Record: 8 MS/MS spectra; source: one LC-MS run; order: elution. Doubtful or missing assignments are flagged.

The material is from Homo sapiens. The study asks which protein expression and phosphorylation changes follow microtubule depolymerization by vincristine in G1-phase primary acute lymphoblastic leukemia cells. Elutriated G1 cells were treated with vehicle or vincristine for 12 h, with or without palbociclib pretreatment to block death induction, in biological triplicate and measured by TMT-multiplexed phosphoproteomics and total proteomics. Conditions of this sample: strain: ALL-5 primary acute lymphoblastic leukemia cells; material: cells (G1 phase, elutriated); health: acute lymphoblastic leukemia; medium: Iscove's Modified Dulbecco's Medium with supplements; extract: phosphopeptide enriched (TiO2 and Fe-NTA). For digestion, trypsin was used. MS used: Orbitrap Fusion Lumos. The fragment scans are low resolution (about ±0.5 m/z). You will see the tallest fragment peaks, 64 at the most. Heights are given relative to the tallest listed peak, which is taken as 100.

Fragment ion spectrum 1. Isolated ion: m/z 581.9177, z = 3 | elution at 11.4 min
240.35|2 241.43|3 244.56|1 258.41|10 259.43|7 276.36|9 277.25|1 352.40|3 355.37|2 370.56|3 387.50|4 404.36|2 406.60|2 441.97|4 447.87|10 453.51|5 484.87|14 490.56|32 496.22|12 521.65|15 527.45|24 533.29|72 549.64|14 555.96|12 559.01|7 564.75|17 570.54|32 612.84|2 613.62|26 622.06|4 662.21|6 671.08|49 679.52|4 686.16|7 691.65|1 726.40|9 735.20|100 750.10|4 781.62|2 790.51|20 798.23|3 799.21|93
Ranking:
#1 (+229.16)-SRT(+79.97)PSASNDDQQE (confidence 45%)
#2 (+229.16)-S(+79.97)RTPSASNDDQQE (confidence 25%)
#3 (+229.16)-SRTPS(+79.97)ASNDDQQE (confidence 20%)
#4 (+229.16)-SRTPSAS(+79.97)NDDQQE (confidence 5%)
The site of the modification is ambiguous.
Marked peaks for the first candidate:
240.35|2(unknown) 241.43|3(unknown) 244.56|1(unknown) 258.41|10(unknown) 259.43|7(unknown) 276.36|9(y2) 277.25|1(unknown) 352.40|3(unknown) 355.37|2(unknown) 370.56|3(unknown) 387.50|4(unknown) 404.36|2(y3) 406.60|2(b6-H3PO4^2+) 441.97|4(unknown) 447.87|10(unknown) 453.51|5(unknown) 484.87|14(unknown) 490.56|32(unknown) 496.22|12(unknown) 521.65|15(unknown) 527.45|24(unknown) 533.29|72(unknown) 549.64|14(parent-H3PO4^3+) 555.96|12(b8^2+) 559.01|7(unknown) 564.75|17(b9-H3PO4^2+) 570.54|32(unknown) 612.84|2(unknown) 613.62|26(b9^2+) 622.06|4(b10-H3PO4^2+) 662.21|6(unknown) 671.08|49(b10^2+) 679.52|4(unknown) 686.16|7(b11-H3PO4^2+) 691.65|1(unknown) 726.40|9(unknown) 735.20|100(b11^2+) 750.10|4(b12-H3PO4^2+) 781.62|2(unknown) 790.51|20(unknown) 798.23|3(unknown) 799.21|93(b12^2+)

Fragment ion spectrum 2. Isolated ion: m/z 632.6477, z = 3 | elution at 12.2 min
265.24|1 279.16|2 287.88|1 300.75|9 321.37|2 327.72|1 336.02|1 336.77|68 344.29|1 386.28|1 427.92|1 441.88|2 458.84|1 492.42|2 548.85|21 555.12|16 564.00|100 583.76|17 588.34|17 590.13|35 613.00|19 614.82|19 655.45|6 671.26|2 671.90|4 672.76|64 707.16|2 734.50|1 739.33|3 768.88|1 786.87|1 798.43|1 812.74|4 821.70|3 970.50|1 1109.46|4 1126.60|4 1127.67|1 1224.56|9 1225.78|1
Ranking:
#1 (+229.16)-RGNDPLTSSPGRS(+79.97)SR (confidence 65%)
#2 (+229.16)-RGNDPLTSSPGRSS(+79.97)R (confidence 15%)
#3 (+229.16)-RGNDPLTSS(+79.97)PGRSSR (confidence 10%)
The site of the modification is ambiguous.
Marked peaks for the first candidate:
265.24|1(unknown) 279.16|2(unknown) 287.88|1(unknown) 300.75|9(unknown) 321.37|2(unknown) 327.72|1(unknown) 336.02|1(unknown) 336.77|68(b4^2+) 344.29|1(unknown) 386.28|1(unknown) 427.92|1(unknown) 441.88|2(b6^2+) 458.84|1(unknown) 492.42|2(b7^2+) 548.85|21(unknown) 555.12|16(y10-H2O^2+) 564.00|100(y11-H3PO4^2+ or y10^2+) 583.76|17(unknown) 588.34|17(unknown) 590.13|35(unknown) 613.00|19(y11^2+) 614.82|19(unknown) 655.45|6(b4-NH3) 671.26|2(unknown) 671.90|4(unknown) 672.76|64(unknown) 707.16|2(unknown) 734.50|1(unknown) 739.33|3(y6) 768.88|1(unknown) 786.87|1(unknown) 798.43|1(unknown) 812.74|4(b14-H3PO4^2+) 821.70|3(unknown) 970.50|1(unknown) 1109.46|4(y10-H2O) 1126.60|4(y11-H3PO4) 1127.67|1(unknown) 1224.56|9(y11) 1225.78|1(unknown)

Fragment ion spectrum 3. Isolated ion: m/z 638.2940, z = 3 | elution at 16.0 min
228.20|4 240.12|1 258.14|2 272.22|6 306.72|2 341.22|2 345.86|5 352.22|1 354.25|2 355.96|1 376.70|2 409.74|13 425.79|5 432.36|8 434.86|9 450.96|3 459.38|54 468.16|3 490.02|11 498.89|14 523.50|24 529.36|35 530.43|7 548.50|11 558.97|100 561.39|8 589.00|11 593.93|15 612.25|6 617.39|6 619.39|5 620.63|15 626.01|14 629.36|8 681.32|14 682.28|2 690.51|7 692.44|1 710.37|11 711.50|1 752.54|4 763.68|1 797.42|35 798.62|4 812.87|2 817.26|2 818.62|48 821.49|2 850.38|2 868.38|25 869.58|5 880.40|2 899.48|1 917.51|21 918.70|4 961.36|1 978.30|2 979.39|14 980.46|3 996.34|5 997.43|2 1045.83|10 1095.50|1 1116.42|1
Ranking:
#1 (+229.16)-TTEEQVQAST(+79.97)PC(+57.02)PR (confidence 98%)
Mass error: +0.1 ppm
Cleavages seen: 9 of 13
Order not fixed by the main ion series: T1-E3, P11-C12, P13-R14
Marked peaks:
228.20|4(unknown) 240.12|1(unknown) 258.14|2(unknown) 272.22|6(y2) 306.72|2(unknown) 341.22|2(unknown) 345.86|5(unknown) 352.22|1(unknown) 354.25|2(unknown) 355.96|1(unknown) 376.70|2(unknown) 409.74|13(unknown) 425.79|5(y7-H2O^2+) 432.36|8(unknown) 434.86|9(y7^2+) 450.96|3(unknown) 459.38|54(b6^2+) 468.16|3(unknown) 490.02|11(y8-H2O^2+) 498.89|14(y8^2+) 523.50|24(b7^2+) 529.36|35(y4) 530.43|7(y4 13C) 548.50|11(y9^2+) 558.97|100(b8^2+) 561.39|8(b3) 589.00|11(unknown) 593.93|15(unknown) 612.25|6(unknown) 617.39|6(unknown) 619.39|5(unknown) 620.63|15(unknown) 626.01|14(unknown) 629.36|8(unknown) 681.32|14(unknown) 682.28|2(unknown) 690.51|7(b4) 692.44|1(unknown) 710.37|11(y5) 711.50|1(y5 13C) 752.54|4(unknown) 763.68|1(unknown) 797.42|35(y6) 798.62|4(unknown) 812.87|2(unknown) 817.26|2(unknown) 818.62|48(b5) 821.49|2(unknown) 850.38|2(unknown) 868.38|25(y7) 869.58|5(y7 13C) 880.40|2(unknown) 899.48|1(unknown) 917.51|21(b6) 918.70|4(b6 13C) 961.36|1(unknown) 978.30|2(unknown) 979.39|14(unknown) 980.46|3(unknown) 996.34|5(unknown) 997.43|2(unknown) 1045.83|10(unknown) 1095.50|1(unknown) 1116.42|1(unknown)

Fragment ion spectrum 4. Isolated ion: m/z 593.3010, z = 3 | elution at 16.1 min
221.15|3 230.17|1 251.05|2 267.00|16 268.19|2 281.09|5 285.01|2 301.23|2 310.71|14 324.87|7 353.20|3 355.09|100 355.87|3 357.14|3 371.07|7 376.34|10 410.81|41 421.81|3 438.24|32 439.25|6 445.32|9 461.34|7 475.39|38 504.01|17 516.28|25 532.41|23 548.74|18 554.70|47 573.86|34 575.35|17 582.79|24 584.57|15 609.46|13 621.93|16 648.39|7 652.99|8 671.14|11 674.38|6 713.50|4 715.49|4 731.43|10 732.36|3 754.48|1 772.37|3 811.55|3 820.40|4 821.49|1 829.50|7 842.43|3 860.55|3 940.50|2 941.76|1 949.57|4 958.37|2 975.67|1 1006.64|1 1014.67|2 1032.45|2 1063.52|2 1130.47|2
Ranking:
#1 (+229.16)-AHPLGDEGGTAS(+79.97)K(+229.16) (confidence 95%)
Mass error: -0.1 ppm
Cleavages seen: 10 of 12
Order not fixed by the main ion series: P3-L4, A11-S12
Marked peaks:
221.15|3(unknown) 230.17|1(unknown) 251.05|2(unknown) 267.00|16(unknown) 268.19|2(unknown) 281.09|5(unknown) 285.01|2(unknown) 301.23|2(b1) 310.71|14(unknown) 324.87|7(b4^2+) 353.20|3(b5^2+) 355.09|100(unknown) 355.87|3(unknown) 357.14|3(unknown) 371.07|7(unknown) 376.34|10(y1) 410.81|41(b6^2+) 421.81|3(unknown) 438.24|32(b2) 439.25|6(b2 13C) 445.32|9(y2-H3PO4) 461.34|7(unknown) 475.39|38(b7^2+) 504.01|17(b8^2+) 516.28|25(y3-H3PO4) 532.41|23(b9^2+) 548.74|18(unknown) 554.70|47(unknown) 573.86|34(unknown) 575.35|17(unknown) 582.79|24(b10^2+) 584.57|15(unknown) 609.46|13(b11-H2O^2+) 621.93|16(y11-H3PO4^2+) 648.39|7(b4) 652.99|8(b12-H3PO4^2+) 671.14|11(y11^2+) 674.38|6(y5-H3PO4) 713.50|4(unknown) 715.49|4(y4) 731.43|10(y6-H3PO4) 732.36|3(y6-H3PO4 13C) 754.48|1(unknown) 772.37|3(y5) 811.55|3(unknown) 820.40|4(b6) 821.49|1(b6 13C) 829.50|7(y6) 842.43|3(unknown) 860.55|3(y7-H3PO4) 940.50|2(y7-H2O) 941.76|1(unknown) 949.57|4(b7) 958.37|2(y7) 975.67|1(unknown) 1006.64|1(unknown) 1014.67|2(unknown) 1032.45|2(y9-H3PO4) 1063.52|2(b9) 1130.47|2(y9)

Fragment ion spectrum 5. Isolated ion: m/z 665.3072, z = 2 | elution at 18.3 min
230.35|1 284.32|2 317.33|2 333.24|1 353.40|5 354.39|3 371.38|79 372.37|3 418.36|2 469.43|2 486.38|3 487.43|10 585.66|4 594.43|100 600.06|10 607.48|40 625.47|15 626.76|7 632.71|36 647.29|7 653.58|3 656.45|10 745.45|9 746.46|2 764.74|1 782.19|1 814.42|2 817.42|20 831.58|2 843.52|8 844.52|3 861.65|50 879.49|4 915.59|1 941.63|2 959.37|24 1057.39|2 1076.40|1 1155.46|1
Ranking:
#1 (+229.16)-STS(+79.97)MQDPVR (confidence 98%)
Mass error: -0.0 ppm
Cleavages seen: 5 of 8
Order not fixed by the main ion series: M4-Q5, P7-R9
Marked peaks:
230.35|1(unknown) 284.32|2(unknown) 317.33|2(b1) 333.24|1(unknown) 353.40|5(y3-H2O) 354.39|3(unknown) 371.38|79(y3) 372.37|3(y3 13C) 418.36|2(b2) 469.43|2(unknown) 486.38|3(y4) 487.43|10(b3-H3PO4) 585.66|4(unknown) 594.43|100(unknown) 600.06|10(unknown) 607.48|40(unknown) 625.47|15(unknown) 626.76|7(unknown) 632.71|36(unknown) 647.29|7(unknown) 653.58|3(unknown) 656.45|10(parent-H2O^2+) 745.45|9(y6) 746.46|2(b5-H3PO4) 764.74|1(unknown) 782.19|1(unknown) 814.42|2(y7-H3PO4) 817.42|20(unknown) 831.58|2(unknown) 843.52|8(unknown) 844.52|3(unknown) 861.65|50(b6-H3PO4) 879.49|4(unknown) 915.59|1(y8-H3PO4) 941.63|2(unknown) 959.37|24(b6) 1057.39|2(unknown) 1076.40|1(unknown) 1155.46|1(unknown)

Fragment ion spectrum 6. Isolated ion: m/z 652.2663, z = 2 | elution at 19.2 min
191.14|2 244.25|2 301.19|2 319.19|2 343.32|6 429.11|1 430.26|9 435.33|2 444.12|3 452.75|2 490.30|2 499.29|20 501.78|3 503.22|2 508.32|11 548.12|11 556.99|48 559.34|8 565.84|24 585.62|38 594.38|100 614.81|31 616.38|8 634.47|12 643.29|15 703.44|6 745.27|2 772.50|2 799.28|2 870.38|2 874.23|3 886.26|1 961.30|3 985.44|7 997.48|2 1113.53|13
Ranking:
#1 (+229.16)-LSEGSS(+79.97)DQDG (confidence 85%)
#2 (+229.16)-LSEGS(+79.97)SDQDG (confidence 10%)
The site of the modification is ambiguous.
Mass error: +0.1 ppm
Cleavages seen: 8 of 9
Order not fixed by the main ion series: D9-G10
Marked peaks for the first candidate:
191.14|2(y2) 244.25|2(unknown) 301.19|2(unknown) 319.19|2(y3) 343.32|6(b1) 429.11|1(unknown) 430.26|9(b2) 435.33|2(unknown) 444.12|3(unknown) 452.75|2(unknown) 490.30|2(unknown) 499.29|20(unknown) 501.78|3(unknown) 503.22|2(y5-H3PO4) 508.32|11(unknown) 548.12|11(unknown) 556.99|48(unknown) 559.34|8(b3) 565.84|24(unknown) 585.62|38(unknown) 594.38|100(unknown) 614.81|31(unknown) 616.38|8(b4) 634.47|12(unknown) 643.29|15(parent-H2O^2+) 703.44|6(b5) 745.27|2(y7) 772.50|2(b6-H3PO4) 799.28|2(unknown) 870.38|2(b6) 874.23|3(y8) 886.26|1(unknown) 961.30|3(y9) 985.44|7(b7) 997.48|2(unknown) 1113.53|13(b8)

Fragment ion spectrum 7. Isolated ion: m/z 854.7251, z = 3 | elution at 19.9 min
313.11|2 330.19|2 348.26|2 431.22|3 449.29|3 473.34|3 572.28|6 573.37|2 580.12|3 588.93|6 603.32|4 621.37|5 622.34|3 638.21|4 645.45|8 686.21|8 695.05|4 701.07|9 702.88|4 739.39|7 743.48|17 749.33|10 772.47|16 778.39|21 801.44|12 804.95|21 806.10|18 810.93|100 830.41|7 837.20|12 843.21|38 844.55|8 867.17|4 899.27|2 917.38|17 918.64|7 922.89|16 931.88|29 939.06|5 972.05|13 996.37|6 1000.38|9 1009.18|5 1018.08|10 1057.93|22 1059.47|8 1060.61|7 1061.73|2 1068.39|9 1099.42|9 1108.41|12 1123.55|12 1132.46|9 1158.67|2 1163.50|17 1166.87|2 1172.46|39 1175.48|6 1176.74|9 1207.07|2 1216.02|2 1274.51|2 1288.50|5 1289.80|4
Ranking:
#1 (+229.16)-NEVNGTSEDIK(+229.16)S(+79.97)EGDTQSN (confidence 75%)
#2 (+229.16)-NEVNGTSEDIK(+229.16)SEGDTQS(+79.97)N (confidence 15%)
#3 (+229.16)-NEVNGTSEDIK(+229.16)SEGDT(+79.97)QSN (confidence 10%)
The site of the modification is ambiguous.
Marked peaks for the first candidate:
313.11|2(unknown) 330.19|2(y3-H2O) 348.26|2(y3) 431.22|3(y4-H2O) 449.29|3(y4) 473.34|3(b2) 572.28|6(b3) 573.37|2(b3 13C) 580.12|3(unknown) 588.93|6(unknown) 603.32|4(y6-H2O) 621.37|5(y6) 622.34|3(y6 13C) 638.21|4(unknown) 645.45|8(unknown) 686.21|8(unknown) 695.05|4(unknown) 701.07|9(unknown) 702.88|4(y11-H3PO4^2+) 739.39|7(unknown) 743.48|17(b5) 749.33|10(unknown) 772.47|16(unknown) 778.39|21(unknown) 801.44|12(unknown) 804.95|21(unknown) 806.10|18(unknown) 810.93|100(y13-H3PO4^2+) 830.41|7(unknown) 837.20|12(unknown) 843.21|38(unknown) 844.55|8(b6) 867.17|4(unknown) 899.27|2(y8-H2O) 917.38|17(y8) 918.64|7(unknown) 922.89|16(b13-H3PO4^2+) 931.88|29(unknown) 939.06|5(y15^2+) 972.05|13(unknown) 996.37|6(unknown) 1000.38|9(b14^2+) 1009.18|5(unknown) 1018.08|10(unknown) 1057.93|22(b15^2+) 1059.47|8(b16-H3PO4^2+) 1060.61|7(unknown) 1061.73|2(unknown) 1068.39|9(unknown) 1099.42|9(unknown) 1108.41|12(b16^2+) 1123.55|12(b17-H3PO4^2+) 1132.46|9(unknown) 1158.67|2(unknown) 1163.50|17(b17-H2O^2+ or b17-NH3^2+) 1166.87|2(b18-H3PO4^2+) 1172.46|39(b17^2+) 1175.48|6(b9) 1176.74|9(y9-H3PO4) 1207.07|2(unknown) 1216.02|2(unknown) 1274.51|2(y9) 1288.50|5(b10) 1289.80|4(y10-H3PO4)

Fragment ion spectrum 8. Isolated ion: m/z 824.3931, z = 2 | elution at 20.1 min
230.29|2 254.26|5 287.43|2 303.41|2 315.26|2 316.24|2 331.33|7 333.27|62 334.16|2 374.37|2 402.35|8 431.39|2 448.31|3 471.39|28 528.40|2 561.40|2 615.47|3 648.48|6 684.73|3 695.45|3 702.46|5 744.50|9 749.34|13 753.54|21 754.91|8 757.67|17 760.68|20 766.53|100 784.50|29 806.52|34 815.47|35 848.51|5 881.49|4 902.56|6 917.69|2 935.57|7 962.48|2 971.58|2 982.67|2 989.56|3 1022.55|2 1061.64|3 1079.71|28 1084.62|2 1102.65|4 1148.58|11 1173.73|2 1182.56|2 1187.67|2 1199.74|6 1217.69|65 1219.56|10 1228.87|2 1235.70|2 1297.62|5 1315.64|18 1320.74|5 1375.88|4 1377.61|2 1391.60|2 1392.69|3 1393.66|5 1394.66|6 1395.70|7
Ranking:
#1 (+229.16)-TAS(+79.97)GSSVTSLDGTR (confidence 98%)
Mass error: +0.1 ppm
Cleavages seen: 11 of 13
Order not fixed by the main ion series: G12-R14
Marked peaks:
230.29|2(unknown) 254.26|5(unknown) 287.43|2(unknown) 303.41|2(a1) 315.26|2(y3-H2O) 316.24|2(unknown) 331.33|7(b1) 333.27|62(y3) 334.16|2(unknown) 374.37|2(a2) 402.35|8(b2) 431.39|2(unknown) 448.31|3(y4) 471.39|28(b3-H3PO4) 528.40|2(b4-H3PO4) 561.40|2(y5) 615.47|3(b5-H3PO4) 648.48|6(y6) 684.73|3(unknown) 695.45|3(b5-H2O) 702.46|5(b6-H3PO4) 744.50|9(unknown) 749.34|13(y7) 753.54|21(unknown) 754.91|8(unknown) 757.67|17(unknown) 760.68|20(unknown) 766.53|100(unknown) 784.50|29(unknown) 806.52|34(unknown) 815.47|35(parent-H2O^2+) 848.51|5(y8) 881.49|4(b7-H2O) 902.56|6(b8-H3PO4) 917.69|2(unknown) 935.57|7(y9) 962.48|2(unknown) 971.58|2(unknown) 982.67|2(b8-H2O) 989.56|3(b9-H3PO4) 1022.55|2(y10) 1061.64|3(y11-H2O) 1079.71|28(y11) 1084.62|2(unknown) 1102.65|4(b10-H3PO4) 1148.58|11(y12-H3PO4) 1173.73|2(unknown) 1182.56|2(unknown) 1187.67|2(unknown) 1199.74|6(unknown) 1217.69|65(b11-H3PO4) 1219.56|10(y13-H3PO4) 1228.87|2(unknown) 1235.70|2(unknown) 1297.62|5(b11-H2O) 1315.64|18(b11) 1320.74|5(unknown) 1375.88|4(b13-H3PO4) 1377.61|2(unknown) 1391.60|2(unknown) 1392.69|3(unknown) 1393.66|5(unknown) 1394.66|6(unknown) 1395.70|7(unknown)